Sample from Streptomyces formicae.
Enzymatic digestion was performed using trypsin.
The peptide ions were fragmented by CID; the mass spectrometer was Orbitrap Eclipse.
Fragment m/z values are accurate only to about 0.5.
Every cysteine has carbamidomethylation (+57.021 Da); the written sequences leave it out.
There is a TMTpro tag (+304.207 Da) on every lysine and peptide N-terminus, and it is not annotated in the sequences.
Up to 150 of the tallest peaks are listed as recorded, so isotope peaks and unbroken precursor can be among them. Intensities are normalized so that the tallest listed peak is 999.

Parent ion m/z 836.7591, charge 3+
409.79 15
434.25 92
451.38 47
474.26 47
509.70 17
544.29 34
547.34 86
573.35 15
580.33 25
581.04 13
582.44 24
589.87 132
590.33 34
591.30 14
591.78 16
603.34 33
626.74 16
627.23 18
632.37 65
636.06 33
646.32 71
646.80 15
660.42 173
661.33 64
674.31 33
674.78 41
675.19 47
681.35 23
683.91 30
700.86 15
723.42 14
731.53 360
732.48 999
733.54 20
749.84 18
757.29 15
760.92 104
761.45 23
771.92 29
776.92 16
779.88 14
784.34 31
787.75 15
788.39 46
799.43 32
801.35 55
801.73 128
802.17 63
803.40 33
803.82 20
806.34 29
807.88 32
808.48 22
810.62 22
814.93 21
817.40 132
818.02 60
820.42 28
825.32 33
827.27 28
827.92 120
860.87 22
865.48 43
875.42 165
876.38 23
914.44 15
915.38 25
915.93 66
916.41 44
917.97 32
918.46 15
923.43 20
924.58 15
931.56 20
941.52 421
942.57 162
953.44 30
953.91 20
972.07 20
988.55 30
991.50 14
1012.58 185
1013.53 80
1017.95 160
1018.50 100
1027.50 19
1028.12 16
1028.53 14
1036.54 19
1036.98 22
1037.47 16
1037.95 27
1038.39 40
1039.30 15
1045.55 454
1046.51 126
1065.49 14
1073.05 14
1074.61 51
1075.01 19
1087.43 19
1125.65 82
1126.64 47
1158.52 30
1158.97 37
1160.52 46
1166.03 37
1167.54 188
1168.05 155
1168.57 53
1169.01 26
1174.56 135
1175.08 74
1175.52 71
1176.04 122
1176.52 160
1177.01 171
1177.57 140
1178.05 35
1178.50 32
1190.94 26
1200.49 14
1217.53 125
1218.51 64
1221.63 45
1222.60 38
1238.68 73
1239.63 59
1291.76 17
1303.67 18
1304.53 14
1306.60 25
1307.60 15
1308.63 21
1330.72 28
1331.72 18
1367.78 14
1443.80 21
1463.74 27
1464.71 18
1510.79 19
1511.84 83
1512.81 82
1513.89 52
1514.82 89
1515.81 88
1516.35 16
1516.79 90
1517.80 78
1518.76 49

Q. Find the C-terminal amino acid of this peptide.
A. Arginine (R)

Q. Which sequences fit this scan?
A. EREVLSCIGDGLSNAEIADR
ID confidence: confident, 99%

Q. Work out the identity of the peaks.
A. y4+ (474.26), y5+ (603.34), y6+ (674.31), y7+ (788.39), y8+ (875.42), y9+ (988.55), y10+ (1045.55), y11+ (1160.52), y12+ (1217.53), y19++ (1037.95), b1+ (434.25), b2+ (590.33), b7++ (589.87), b10+ (1463.74), b10++ (732.48), b11++ (760.92), b12++ (817.40), b14++ (917.97), b15++ (953.44), b16++ (1017.95), b17++ (1074.61), b19++ (1167.54), b2+ isotope (591.30), y8+ isotope (876.38), y10+ isotope (1046.51), y12+ isotope (1218.51), b10+ isotope (1464.71)

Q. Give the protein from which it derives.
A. DNA-binding response regulator, LuxR family (KY5_5495c, A0A291QGD4), residues 161 to 180.

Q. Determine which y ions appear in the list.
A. y4, y5, y6, y7, y8, y9, y10, y11, y12 and y19.

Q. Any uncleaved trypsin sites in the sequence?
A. After R2; 1 in total.